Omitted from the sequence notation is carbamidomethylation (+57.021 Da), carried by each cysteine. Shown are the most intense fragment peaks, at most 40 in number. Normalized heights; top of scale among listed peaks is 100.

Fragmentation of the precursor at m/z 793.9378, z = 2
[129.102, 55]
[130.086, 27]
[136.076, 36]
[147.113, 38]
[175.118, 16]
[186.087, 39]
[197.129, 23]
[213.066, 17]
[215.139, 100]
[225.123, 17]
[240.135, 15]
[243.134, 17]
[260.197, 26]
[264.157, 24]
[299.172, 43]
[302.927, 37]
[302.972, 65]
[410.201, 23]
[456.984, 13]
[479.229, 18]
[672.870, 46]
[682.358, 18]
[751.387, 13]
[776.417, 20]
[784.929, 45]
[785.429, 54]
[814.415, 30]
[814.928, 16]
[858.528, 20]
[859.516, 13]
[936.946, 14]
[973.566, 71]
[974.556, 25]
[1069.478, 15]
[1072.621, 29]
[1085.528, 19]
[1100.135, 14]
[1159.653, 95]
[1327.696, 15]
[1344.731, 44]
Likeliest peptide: EIGQSVDEVEKLIK
ID confidence: 0.99
Mods: none
Molecular formula: C69H119N17O25
Theoretical neutral mass: 1585.8563 Da
Explained intensity: 64%
Bonds covered: 7 of 13
Protein: Spectrin beta chain, non-erythrocytic 1 (SPTBN1, Q01082)
Measured neutral mass: 1585.861 Da
Order not shown by the fragments: E1-I2, G3-Q4, E8-L12
Fragment matches:
[129.102, 55] = y1-H2O
[130.086, 27] = y1-NH3
[136.076, 36] = ?
[147.113, 38] = y1
[175.118, 16] = ?
[186.087, 39] = int. GQ
[197.129, 23] = ?
[213.066, 17] = ?
[215.139, 100] = a2
[225.123, 17] = b2-H2O
[240.135, 15] = ?
[243.134, 17] = b2
[260.197, 26] = y2
[264.157, 24] = ?
[299.172, 43] = int. IGQ
[302.927, 37] = ?
[302.972, 65] = ?
[410.201, 23] = b4-H2O
[456.984, 13] = ?
[479.229, 18] = ?
[672.870, 46] = y12²⁺
[682.358, 18] = ?
[751.387, 13] = ?
[776.417, 20] = ?
[784.929, 45] = parent-H2O²⁺
[785.429, 54] = parent-NH3²⁺
[814.415, 30] = ?
[814.928, 16] = ?
[858.528, 20] = y7
[859.516, 13] = ?
[936.946, 14] = ?
[973.566, 71] = y8
[974.556, 25] = ?
[1069.478, 15] = b10-NH3
[1072.621, 29] = y9
[1085.528, 19] = ?
[1100.135, 14] = ?
[1159.653, 95] = y10
[1327.696, 15] = ?
[1344.731, 44] = y12

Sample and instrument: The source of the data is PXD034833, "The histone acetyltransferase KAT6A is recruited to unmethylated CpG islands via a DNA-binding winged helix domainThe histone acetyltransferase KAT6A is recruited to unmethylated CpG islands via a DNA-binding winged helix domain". Taxonomy: Homo sapiens. Sample details: strain: HEK293; material: cells; extract: FLAG immunoprecipitation. Digest: trypsin. Acquisition: HCD on Q Exactive HF.